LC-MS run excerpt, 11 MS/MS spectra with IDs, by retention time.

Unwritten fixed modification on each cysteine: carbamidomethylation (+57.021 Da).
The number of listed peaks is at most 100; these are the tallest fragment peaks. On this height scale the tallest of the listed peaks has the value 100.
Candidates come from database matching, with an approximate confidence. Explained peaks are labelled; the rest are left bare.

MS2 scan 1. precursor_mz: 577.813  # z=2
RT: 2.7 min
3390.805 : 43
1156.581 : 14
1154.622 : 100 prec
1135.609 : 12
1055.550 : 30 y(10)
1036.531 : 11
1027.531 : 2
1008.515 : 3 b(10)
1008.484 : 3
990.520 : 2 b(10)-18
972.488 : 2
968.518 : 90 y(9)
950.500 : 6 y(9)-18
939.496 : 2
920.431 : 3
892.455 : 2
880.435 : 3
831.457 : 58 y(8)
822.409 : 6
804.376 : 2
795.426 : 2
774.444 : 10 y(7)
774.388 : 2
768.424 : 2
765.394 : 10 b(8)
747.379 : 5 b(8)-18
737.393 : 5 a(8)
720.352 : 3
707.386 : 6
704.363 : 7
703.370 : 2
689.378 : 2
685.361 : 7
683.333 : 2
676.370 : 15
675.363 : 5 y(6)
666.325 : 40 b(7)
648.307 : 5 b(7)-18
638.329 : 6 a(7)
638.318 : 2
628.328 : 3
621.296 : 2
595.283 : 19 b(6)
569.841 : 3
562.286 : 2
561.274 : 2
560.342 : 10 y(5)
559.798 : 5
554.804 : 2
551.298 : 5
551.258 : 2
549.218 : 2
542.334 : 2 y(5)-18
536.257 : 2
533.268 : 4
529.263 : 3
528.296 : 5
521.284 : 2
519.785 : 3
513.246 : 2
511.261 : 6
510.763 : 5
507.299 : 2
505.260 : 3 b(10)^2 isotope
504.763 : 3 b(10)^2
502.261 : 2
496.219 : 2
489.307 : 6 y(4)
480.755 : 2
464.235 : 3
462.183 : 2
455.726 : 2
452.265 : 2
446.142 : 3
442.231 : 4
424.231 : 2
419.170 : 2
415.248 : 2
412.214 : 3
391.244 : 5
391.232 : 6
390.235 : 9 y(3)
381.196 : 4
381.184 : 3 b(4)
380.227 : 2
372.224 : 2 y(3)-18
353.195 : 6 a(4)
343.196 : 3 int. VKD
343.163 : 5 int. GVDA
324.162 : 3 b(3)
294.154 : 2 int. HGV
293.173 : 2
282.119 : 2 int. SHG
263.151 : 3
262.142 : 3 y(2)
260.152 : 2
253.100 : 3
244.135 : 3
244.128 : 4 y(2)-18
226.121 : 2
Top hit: VSHGVDAVKDK
Probability: 0.99
Monoisotopic mass: 1153.6091 Da; Bond coverage: 10 of 10; Measured neutral mass: 1153.611 Da

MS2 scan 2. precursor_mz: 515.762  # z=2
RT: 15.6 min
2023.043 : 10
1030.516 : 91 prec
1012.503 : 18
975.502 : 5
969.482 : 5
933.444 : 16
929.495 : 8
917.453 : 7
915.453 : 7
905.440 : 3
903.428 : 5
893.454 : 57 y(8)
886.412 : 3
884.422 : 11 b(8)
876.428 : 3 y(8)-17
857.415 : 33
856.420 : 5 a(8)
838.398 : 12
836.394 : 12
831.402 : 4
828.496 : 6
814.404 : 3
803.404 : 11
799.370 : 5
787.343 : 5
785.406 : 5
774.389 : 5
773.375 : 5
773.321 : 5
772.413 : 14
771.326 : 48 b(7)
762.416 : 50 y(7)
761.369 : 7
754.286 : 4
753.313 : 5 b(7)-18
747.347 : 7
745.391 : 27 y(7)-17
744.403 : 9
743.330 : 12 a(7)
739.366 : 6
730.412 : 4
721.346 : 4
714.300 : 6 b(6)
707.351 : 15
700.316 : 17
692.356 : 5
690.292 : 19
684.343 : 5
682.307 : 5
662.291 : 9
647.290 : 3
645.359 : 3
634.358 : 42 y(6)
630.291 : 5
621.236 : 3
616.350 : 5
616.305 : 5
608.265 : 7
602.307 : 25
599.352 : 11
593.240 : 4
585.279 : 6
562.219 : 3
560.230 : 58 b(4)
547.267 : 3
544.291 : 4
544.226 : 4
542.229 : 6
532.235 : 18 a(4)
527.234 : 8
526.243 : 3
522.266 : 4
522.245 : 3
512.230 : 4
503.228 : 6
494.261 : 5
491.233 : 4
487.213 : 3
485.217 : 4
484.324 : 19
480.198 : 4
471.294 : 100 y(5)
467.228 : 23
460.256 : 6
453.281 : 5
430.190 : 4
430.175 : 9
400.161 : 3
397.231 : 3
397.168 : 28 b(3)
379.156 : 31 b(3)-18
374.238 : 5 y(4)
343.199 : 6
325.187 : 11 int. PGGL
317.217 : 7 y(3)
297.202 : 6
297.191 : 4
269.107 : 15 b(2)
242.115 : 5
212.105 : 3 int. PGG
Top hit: HMQYPGGLK
Probability: 0.99
Monoisotopic mass: 1029.5066 Da; Bond coverage: 8 of 8; Measured neutral mass: 1029.509 Da

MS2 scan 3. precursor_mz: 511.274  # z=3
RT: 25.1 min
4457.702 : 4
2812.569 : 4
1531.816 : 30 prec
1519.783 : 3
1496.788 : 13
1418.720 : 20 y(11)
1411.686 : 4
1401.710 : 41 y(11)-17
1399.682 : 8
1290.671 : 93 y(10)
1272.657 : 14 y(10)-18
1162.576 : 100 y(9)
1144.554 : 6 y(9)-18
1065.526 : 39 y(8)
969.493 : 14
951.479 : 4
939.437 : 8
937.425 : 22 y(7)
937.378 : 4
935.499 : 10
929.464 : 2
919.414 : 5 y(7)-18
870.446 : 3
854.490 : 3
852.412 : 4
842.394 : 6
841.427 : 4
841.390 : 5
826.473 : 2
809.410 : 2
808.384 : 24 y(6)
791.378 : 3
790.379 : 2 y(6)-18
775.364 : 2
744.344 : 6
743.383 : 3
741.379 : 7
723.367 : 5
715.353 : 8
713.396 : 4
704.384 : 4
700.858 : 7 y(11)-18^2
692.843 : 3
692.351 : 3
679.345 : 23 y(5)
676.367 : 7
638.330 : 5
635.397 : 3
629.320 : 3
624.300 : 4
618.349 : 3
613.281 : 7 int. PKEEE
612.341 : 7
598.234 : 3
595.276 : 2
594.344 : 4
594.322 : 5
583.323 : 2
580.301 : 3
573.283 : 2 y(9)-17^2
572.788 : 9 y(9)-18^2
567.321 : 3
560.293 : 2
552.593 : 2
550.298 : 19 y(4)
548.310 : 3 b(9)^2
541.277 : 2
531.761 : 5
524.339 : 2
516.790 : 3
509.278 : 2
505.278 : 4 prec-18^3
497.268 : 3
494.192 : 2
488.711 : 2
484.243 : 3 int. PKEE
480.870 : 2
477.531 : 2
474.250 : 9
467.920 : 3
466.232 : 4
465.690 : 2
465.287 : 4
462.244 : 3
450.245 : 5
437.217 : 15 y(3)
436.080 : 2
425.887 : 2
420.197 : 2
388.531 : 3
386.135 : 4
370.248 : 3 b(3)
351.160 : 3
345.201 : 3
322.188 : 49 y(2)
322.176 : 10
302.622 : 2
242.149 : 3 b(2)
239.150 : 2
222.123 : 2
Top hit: LQKPKEEEIDFR
Probability: 0.99
Monoisotopic mass: 1530.8042 Da; Bond coverage: 10 of 11; Measured neutral mass: 1530.800 Da

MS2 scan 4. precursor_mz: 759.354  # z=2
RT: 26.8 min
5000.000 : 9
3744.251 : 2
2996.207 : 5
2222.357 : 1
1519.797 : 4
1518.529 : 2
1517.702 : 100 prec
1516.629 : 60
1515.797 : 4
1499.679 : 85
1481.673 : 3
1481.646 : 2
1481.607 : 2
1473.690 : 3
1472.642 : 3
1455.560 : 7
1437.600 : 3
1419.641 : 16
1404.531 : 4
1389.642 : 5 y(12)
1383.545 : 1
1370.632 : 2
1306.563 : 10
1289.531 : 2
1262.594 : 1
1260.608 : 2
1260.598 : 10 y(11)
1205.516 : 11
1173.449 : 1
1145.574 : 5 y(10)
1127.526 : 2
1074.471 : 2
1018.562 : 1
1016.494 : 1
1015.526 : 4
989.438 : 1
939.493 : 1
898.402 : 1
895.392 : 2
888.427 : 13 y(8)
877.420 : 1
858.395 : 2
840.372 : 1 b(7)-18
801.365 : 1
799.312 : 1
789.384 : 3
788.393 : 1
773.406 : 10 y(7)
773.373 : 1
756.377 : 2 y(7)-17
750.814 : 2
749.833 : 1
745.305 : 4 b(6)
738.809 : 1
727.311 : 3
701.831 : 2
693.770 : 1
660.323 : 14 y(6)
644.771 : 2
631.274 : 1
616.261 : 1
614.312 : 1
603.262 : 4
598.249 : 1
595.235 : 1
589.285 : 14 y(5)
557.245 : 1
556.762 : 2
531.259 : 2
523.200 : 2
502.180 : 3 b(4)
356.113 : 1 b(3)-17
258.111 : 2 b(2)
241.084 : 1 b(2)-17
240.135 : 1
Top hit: QEDEKDLAGWNGR
Probability: 0.99
Monoisotopic mass: 1516.6906 Da; Bond coverage: 8 of 12; Measured neutral mass: 1516.693 Da

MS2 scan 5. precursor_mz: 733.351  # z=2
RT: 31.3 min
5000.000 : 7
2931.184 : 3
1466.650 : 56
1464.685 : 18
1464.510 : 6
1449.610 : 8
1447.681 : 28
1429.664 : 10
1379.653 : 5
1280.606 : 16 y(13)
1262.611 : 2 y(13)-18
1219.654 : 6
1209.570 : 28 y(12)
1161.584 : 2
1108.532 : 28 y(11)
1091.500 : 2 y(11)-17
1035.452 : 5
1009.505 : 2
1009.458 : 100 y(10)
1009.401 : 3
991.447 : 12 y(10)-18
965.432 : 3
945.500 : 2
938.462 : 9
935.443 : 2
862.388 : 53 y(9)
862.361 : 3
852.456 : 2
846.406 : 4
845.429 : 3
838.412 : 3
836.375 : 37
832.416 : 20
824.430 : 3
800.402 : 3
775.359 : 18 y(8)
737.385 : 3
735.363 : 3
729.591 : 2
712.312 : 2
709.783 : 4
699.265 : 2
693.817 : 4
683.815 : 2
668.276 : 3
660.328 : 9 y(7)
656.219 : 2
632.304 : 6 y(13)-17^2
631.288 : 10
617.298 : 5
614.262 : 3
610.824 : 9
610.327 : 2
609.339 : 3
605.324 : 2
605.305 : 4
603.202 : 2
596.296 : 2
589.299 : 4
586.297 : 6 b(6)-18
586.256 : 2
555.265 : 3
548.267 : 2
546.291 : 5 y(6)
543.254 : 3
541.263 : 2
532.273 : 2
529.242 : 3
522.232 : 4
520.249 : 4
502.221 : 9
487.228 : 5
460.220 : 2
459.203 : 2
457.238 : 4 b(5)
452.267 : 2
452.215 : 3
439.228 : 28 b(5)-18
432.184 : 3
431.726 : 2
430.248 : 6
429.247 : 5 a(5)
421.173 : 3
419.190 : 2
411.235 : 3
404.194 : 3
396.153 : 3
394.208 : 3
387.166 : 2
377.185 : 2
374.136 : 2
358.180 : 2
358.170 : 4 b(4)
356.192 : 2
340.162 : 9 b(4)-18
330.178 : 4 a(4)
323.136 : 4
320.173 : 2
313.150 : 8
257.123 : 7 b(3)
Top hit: GQATVFSDNGADGVK
Probability: 0.99
Monoisotopic mass: 1464.6845 Da; Bond coverage: 8 of 14; Measured neutral mass: 1464.687 Da

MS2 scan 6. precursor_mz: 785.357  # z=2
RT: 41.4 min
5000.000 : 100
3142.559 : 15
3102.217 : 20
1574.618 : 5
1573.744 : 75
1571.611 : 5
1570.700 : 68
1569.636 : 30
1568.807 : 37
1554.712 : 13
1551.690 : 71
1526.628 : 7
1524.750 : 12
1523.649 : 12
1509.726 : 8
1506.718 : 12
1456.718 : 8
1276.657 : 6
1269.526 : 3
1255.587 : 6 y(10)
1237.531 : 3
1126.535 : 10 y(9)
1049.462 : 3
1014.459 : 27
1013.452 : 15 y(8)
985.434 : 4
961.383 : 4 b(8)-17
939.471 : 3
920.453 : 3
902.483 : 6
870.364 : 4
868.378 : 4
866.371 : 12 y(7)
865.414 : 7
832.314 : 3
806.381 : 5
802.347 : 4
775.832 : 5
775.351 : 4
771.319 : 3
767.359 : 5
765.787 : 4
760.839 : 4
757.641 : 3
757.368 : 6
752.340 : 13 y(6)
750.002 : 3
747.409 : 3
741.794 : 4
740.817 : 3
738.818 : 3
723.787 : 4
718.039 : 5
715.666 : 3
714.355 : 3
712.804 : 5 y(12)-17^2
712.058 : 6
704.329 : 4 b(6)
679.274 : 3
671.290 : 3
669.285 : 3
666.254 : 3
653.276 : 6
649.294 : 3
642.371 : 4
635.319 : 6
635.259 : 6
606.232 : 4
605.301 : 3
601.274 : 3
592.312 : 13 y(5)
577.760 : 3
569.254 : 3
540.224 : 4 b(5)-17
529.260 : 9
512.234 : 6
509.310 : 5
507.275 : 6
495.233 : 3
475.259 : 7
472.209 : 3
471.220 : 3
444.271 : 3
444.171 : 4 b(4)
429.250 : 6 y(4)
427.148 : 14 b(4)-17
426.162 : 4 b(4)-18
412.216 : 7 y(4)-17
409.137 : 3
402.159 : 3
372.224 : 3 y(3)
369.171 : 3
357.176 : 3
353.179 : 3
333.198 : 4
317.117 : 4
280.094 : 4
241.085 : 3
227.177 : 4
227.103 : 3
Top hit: QGEEIFNCYGPQK
Probability: 0.90
Monoisotopic mass: 1568.6929 Da; Bond coverage: 8 of 12; Measured neutral mass: 1568.699 Da

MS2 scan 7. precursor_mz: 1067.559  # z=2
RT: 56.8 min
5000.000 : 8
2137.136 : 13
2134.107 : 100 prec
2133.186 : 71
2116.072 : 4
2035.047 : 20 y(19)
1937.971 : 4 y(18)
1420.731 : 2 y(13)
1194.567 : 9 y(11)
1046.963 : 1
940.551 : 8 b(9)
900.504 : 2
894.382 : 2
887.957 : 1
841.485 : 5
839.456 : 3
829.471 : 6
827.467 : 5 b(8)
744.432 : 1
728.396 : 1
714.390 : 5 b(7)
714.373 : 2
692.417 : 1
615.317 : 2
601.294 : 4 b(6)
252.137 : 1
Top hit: VPPGSYIIIPSTYDSDKPGK
Probability: 0.90
Monoisotopic mass: 2133.0994 Da; Bond coverage: 6 of 19; Measured neutral mass: 2133.103 Da

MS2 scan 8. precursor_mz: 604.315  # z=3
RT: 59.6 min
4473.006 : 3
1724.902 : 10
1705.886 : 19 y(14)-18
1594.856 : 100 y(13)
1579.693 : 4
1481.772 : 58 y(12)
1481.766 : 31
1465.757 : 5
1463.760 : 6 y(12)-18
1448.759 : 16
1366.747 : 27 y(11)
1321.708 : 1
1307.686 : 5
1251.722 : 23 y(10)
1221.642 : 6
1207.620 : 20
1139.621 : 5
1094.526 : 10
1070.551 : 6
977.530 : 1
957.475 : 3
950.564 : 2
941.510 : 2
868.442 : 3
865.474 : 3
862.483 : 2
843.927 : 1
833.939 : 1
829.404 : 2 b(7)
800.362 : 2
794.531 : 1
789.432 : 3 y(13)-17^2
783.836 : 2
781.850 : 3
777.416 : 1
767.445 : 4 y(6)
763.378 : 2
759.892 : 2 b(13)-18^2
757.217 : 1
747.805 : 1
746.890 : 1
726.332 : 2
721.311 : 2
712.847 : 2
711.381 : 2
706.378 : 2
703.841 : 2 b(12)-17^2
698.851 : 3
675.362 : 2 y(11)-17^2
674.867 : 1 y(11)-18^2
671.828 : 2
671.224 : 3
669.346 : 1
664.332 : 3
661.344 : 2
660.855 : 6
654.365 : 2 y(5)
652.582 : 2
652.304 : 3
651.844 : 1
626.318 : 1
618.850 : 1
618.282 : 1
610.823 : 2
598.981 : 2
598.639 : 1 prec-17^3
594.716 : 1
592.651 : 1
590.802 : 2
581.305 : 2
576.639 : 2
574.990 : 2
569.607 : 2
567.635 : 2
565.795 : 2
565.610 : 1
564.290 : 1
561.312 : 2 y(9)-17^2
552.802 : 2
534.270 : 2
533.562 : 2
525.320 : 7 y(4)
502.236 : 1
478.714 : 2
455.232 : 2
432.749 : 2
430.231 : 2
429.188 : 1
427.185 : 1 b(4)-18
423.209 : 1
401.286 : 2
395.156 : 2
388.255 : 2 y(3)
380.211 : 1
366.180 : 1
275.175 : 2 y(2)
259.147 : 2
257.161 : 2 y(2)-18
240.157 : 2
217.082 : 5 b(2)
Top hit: SELDDLRSQIEHIQK
Probability: 0.99
Monoisotopic mass: 1809.9221 Da; Bond coverage: 10 of 14; Measured neutral mass: 1809.923 Da

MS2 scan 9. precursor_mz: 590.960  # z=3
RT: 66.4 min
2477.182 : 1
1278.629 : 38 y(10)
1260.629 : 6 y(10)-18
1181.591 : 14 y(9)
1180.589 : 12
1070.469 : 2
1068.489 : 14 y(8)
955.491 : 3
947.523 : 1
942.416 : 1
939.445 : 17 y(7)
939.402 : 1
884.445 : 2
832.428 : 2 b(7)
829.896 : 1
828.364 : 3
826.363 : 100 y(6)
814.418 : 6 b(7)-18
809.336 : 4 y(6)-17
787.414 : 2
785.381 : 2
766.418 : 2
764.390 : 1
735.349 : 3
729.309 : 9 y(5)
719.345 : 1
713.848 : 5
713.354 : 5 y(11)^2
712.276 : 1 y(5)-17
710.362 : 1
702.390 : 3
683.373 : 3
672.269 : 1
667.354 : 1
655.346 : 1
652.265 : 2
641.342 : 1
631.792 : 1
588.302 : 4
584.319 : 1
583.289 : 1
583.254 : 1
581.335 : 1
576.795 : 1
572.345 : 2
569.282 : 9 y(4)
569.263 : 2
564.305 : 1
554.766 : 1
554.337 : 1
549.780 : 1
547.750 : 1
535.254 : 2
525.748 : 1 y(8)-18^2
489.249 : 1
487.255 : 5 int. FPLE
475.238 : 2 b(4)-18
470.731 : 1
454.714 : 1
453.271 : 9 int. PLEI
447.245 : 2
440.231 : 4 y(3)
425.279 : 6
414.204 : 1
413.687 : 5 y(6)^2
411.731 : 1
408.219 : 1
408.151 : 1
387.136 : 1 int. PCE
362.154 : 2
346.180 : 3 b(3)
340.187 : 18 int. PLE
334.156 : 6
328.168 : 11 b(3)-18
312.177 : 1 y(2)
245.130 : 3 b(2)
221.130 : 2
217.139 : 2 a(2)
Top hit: IMTFPLEIPCEQHR
Probability: 0.99
Monoisotopic mass: 1769.8593 Da; Bond coverage: 11 of 13; Measured neutral mass: 1769.858 Da

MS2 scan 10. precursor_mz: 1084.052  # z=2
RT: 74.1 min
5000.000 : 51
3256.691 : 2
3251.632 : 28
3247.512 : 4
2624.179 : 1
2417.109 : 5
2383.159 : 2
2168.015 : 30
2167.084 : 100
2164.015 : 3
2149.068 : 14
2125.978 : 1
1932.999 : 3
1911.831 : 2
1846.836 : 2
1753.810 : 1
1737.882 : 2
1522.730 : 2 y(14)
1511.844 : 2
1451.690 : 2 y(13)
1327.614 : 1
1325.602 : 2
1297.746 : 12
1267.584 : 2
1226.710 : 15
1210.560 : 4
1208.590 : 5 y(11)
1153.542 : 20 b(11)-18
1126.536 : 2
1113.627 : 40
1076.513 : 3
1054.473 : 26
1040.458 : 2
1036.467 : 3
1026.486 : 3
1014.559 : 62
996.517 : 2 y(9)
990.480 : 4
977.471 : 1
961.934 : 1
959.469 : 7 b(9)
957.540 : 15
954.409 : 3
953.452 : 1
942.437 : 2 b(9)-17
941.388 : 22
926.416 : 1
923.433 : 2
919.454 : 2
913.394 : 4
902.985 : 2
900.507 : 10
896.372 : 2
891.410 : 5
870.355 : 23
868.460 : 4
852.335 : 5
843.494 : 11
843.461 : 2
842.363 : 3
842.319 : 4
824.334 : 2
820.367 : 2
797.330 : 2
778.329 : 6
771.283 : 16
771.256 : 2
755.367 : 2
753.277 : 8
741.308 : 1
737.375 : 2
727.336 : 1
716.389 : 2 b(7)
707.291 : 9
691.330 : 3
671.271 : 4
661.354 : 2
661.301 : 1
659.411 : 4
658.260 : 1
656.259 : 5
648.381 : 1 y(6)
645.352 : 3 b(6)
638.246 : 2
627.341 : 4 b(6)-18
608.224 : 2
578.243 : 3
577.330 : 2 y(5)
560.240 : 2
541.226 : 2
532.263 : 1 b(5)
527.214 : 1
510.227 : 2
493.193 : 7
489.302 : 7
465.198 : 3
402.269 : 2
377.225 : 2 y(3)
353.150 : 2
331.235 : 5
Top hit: TLSETLANEPDSNFASIMVK
Probability: 0.90
Monoisotopic mass: 2166.0515 Da; Bond coverage: 8 of 19; Measured neutral mass: 2166.089 Da

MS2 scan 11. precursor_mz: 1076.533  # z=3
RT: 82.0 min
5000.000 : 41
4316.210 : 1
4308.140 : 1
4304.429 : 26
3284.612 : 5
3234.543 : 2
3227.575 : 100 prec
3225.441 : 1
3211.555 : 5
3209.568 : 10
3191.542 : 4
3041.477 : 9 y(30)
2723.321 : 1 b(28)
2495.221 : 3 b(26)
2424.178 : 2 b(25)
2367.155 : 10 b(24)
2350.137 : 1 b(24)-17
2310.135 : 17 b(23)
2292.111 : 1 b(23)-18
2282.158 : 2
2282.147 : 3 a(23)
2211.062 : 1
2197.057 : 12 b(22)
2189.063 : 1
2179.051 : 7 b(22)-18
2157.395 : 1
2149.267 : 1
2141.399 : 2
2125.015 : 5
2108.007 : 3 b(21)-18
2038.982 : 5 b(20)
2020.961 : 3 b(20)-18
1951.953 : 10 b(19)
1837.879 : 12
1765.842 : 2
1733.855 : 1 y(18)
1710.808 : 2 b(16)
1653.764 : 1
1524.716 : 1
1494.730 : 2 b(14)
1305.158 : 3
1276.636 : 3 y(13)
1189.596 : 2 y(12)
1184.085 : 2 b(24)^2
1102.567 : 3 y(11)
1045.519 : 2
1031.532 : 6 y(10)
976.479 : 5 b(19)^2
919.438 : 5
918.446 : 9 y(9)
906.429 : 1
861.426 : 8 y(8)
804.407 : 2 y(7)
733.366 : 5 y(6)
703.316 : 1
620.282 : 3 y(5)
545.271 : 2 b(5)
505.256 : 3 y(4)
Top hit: VSPNFTQDHIGGQISEGALSSALGGALDGCLR
Probability: 0.90
Monoisotopic mass: 3226.5677 Da; Bond coverage: 14 of 31; Measured neutral mass: 3226.577 Da

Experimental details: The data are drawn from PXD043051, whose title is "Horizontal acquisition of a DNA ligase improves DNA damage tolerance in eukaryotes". Source organism: Adineta vaga. Bdelloid rotifer Adineta vaga was exposed to X-ray radiation and its soluble proteome was compared with non-irradiated animals at several times after irradiation. The aim was to find proteins induced by ionizing radiation, such as a horizontally acquired DNA ligase. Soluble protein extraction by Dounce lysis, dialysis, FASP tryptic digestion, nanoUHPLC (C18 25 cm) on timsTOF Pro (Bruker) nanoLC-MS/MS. Conditions of this sample: material: whole animal soluble protein extract. Proteolysis was carried out with trypsin. Instrument | timsTOF Pro.